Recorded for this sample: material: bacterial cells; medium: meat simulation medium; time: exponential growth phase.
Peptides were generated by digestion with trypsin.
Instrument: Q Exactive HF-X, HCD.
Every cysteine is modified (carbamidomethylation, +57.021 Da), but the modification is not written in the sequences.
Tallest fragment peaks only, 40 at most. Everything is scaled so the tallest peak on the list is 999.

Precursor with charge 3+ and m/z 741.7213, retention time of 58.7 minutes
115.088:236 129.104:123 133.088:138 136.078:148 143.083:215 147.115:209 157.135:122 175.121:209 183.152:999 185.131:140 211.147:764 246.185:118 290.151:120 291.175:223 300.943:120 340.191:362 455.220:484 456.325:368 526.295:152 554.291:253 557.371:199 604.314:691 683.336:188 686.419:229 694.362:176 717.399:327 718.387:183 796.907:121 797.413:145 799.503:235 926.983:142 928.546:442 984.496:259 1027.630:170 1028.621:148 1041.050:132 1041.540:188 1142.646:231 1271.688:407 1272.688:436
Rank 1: AALDFLNHSFYNLIGKEDR (confident)
Mass error: +13.5 ppm
Bonds covered: 8 of 18
Protein match: Glucose-6-phosphate isomerase (pgi, A0A2R8A240)
Location: 90-108
Precursor neutral mass: 2222.142 Da
Residues whose order the peaks leave open: F5-L6, N7-L13, G15-E17
Fragment ions:
115.088 236 a2
129.104 123 none
133.088 138 none
136.078 148 imm. Y
143.083 215 b2
147.115 209 none
157.135 122 none
175.121 209 y1
183.152 999 none
185.131 140 none
211.147 764 none
246.185 118 none
290.151 120 y2
291.175 223 none
300.943 120 none
340.191 362 none
455.220 484 none
456.325 368 none
526.295 152 none
554.291 253 none
557.371 199 none
604.314 691 y5
683.336 188 none
686.419 229 none
694.362 176 y17 3+
717.399 327 y6
718.387 183 none
796.907 121 y13 2+
797.413 145 y13 2+ M+1
799.503 235 none
926.983 142 y15 2+
928.546 442 none
984.496 259 y16 2+
1027.630 170 none
1028.621 148 none
1041.050 132 none
1041.540 188 none
1142.646 231 none
1271.688 407 none
1272.688 436 none